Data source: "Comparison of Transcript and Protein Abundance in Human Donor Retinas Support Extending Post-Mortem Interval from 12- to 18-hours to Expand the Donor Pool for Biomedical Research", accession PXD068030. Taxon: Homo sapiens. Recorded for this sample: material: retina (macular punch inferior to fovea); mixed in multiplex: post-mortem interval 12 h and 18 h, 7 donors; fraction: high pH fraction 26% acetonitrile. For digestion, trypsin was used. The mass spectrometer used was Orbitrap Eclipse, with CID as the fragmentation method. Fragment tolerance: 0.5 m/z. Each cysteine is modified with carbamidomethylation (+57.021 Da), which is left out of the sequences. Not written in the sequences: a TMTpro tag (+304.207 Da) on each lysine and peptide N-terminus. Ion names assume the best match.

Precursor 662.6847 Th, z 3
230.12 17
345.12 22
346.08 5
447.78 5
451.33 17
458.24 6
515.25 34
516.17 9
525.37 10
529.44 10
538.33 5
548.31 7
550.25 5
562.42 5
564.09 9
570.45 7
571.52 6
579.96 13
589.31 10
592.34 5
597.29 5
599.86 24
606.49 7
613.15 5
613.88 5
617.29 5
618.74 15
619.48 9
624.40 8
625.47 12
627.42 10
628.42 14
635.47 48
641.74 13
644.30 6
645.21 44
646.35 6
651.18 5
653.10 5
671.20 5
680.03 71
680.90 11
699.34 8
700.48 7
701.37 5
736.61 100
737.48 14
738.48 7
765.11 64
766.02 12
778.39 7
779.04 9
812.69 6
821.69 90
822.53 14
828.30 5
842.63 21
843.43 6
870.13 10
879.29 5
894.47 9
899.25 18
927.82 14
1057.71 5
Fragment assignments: y(2) +PN = 230.12, y(3) +D = 345.12, y(4) +I = 458.24, y(5) +G = 515.25, y(6) +L = 628.42, y(7) +A = 699.34, y(8) +E = 828.30, b(5) = 894.47, b(6) +Y = 1057.71, b(6) 2+ = 529.44, b(7) 2+ +T = 579.96, b(8) 2+ +E = 644.30, b(9) 2+ +A = 680.03, b(10) 2+ +L = 736.61, b(11) 2+ +G = 765.11, b(12) 2+ +I = 821.69, b(14) 2+ +DP = 927.82, b(8)-H2O 2+ = 635.47, b(13)-H2O 2+ = 870.13, a(3) = 624.40, y(5) isotope = 516.17
Top candidate: LAYELYTEALGIDPN
Match probability: 90%
PTMs: only the fixed ones; Monoisotopic mass: 1985.0318 Da; Intensity explained: 57%; Cleavages seen: 10 of 14; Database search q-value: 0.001; Organism: Homo sapiens; Termini: one end was not made by the enzyme